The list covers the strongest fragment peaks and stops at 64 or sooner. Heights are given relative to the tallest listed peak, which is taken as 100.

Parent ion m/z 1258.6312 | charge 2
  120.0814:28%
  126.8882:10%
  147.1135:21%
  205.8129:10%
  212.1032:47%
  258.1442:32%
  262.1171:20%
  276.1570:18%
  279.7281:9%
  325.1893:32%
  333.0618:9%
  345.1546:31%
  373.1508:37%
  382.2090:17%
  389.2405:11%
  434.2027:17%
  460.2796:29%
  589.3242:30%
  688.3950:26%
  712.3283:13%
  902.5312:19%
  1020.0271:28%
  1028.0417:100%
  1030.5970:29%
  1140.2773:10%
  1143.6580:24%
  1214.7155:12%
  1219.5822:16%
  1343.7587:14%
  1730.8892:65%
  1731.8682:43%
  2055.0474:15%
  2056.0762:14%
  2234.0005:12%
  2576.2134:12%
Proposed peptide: EGGFAPNLGSNEEALQTIVEAIEK
Confidence: almost certain, 99%
Alternatives: n/a
Mods: none | Elemental formula: C109H174N28O40 | Precursor error: +1.4 ppm | Matched intensity: 70% | Backbone bonds with an ion: 13 of 23 | Protein's organism: Bacillus subtilis | Residues whose order the peaks leave open: E1-A5, P6-L8, G9-E12, T17-I18
Peak assignments: 120.0814 = F immonium, 147.1135 = y1, 212.1032 = int(PN), 258.1442 = y2-H2O, 276.1570 = y2, 325.1893 = int(PNL), 373.1508 = b4-H2O, 382.2090 = int(PNLG), 389.2405 = y3, 460.2796 = y4, 589.3242 = y5, 688.3950 = y6, 902.5312 = y8, 1028.0417 = y19^2, 1030.5970 = y9, 1143.6580 = y10, 1214.7155 = y11, 1343.7587 = y12, 1730.8892 = y16, 2055.0474 = y19

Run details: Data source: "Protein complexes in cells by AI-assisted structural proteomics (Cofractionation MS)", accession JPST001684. Sampled organism(s): Bacillus subtilis subsp. subtilis str. 168. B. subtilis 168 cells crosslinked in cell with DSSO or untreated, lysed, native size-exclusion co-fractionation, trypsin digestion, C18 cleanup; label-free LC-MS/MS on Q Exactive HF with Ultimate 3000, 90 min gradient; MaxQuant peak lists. The digest was prepared with trypsin.